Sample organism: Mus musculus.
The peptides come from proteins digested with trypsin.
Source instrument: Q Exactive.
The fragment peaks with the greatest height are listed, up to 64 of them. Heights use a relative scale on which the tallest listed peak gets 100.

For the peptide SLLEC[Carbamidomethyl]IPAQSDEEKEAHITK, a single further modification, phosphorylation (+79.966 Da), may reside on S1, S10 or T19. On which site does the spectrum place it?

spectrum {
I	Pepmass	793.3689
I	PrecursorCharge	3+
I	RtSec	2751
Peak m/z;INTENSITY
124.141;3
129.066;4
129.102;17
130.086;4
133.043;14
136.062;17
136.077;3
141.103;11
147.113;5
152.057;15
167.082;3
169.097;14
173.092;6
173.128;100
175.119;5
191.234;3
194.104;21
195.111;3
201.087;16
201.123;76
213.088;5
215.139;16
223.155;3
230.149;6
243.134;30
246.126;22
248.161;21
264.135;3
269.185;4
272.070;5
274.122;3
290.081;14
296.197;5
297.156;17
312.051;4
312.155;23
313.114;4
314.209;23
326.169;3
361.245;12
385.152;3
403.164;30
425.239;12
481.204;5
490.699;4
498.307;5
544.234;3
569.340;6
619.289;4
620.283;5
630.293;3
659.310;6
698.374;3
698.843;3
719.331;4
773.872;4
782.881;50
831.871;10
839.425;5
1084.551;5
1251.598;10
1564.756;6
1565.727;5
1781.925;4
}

The answer is S10, corresponding to SLLEC[Carbamidomethyl]IPAQS[Phospho]DEEKEAHITK. The site that agrees with b2 at 201.123 and b3 at 314.209 is S10 and not S1. With the modification on S10 there is a fit to y2 at 248.161, y3 at 361.245 and y5 at 569.340; with it on T19 there is not.

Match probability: 0.99
Assigned peaks:
  129.102 y1-H2O
  130.086 y1-NH3
  133.043 immonium C(cam)
  141.103 int. PA-CO
  147.113 y1
  169.097 int. PA
  173.092 int. EA-CO
  173.128 a2
  201.087 int. EA
  201.123 b2
  215.139 int. IT
  230.149 y2-H2O
  243.134 int. LE
  246.126 int. C[Carbamidomethyl]I-CO
  248.161 y2
  272.070 int. EC[Carbamidomethyl]-H2O
  274.122 int. C[Carbamidomethyl]I
  290.081 int. EC[Carbamidomethyl]
  296.197 b3-H2O
  297.156 int. PAQ
  314.209 b3
  361.245 y3
  385.152 int. LEC[Carbamidomethyl]-H2O
  403.164 int. LEC[Carbamidomethyl]
  425.239 b4-H2O
  498.307 y4
  569.340 y5
  698.374 y6
  698.843 y12-H3PO4^2
  782.881 y14-H3PO4^2
  831.871 y14^2
  839.425 y15-H3PO4^2
  1084.551 y9
  1564.756 y14-H3PO4